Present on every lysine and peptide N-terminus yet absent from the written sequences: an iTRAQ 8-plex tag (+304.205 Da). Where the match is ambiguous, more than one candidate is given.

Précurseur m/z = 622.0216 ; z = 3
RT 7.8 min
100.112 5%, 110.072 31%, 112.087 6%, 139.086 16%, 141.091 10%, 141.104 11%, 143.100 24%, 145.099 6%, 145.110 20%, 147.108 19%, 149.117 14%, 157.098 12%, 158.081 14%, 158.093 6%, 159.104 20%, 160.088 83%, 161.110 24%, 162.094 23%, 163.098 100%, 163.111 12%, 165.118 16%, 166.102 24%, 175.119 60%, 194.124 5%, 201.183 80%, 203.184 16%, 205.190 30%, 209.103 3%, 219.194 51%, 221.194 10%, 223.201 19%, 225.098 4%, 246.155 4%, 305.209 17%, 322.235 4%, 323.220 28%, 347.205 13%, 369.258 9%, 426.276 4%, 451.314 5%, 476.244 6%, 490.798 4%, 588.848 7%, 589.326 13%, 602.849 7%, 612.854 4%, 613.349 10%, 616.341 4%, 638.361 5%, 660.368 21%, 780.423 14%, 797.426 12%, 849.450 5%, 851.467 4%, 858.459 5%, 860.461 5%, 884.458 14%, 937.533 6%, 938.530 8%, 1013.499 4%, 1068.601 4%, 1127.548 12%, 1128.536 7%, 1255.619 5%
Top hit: KNESHAIETAR
Chance of being right: 99%
Other possibilities: none found
Mods: only the fixed ones | Formula: C65[13C]14H134N24[15N]2O25 | Intensity explained: 23% | Backbone bonds with an ion: 10 of 10 | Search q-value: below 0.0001 | Protein: Ubiquitin-conjugating enzyme E2 N-like (A0A3Q1F3Q2) | Location: 131-141 | Observed mass: 1863.043 Da | Order taken from the database: none
Peak annotations:
- y1, 175.119
- y2, 246.155
- y3, 347.205
- y4, 476.244
- y5, 589.326
- y6, 660.368
- y7, 797.426
- y8, 884.458
- y9, 1013.499
- y10, 1127.548
- b1(2+), 369.258
- b2(2+), 426.276
- b3(2+), 490.798
- b5(2+), 602.849
- b6(2+), 638.361
- y1-17, 158.093
- parent-17(3+), 616.341
- imm. H, 110.072
- imm. R-17, 112.087

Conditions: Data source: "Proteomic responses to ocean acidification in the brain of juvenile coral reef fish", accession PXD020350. Origin (species): Acanthochromis polyacanthus. The study examines how elevated CO2 (short-term, long-term developmental and inter-generational exposure) affects the brain proteome of 5-week-old juvenile spiny damselfish whose parents were either behaviourally sensitive or tolerant to elevated CO2. Pools of three brains per treatment and parental phenotype were labelled with iTRAQ 8-plex, giving two experiments (two family lines) each mixing four CO2 treatments for two parental phenotypes. Sample details: material: whole brain; time: juvenile, 5 weeks old; extract: protein, tryptic peptides, SCX fractionated; mixed channels: control and elevated CO2 (short-term, long-term, inter-generational) for sensitive and tolerant parental phenotypes. Digestion of the proteins employed trypsin. The mass spectrometer used for acquisition was Q Exactive HF.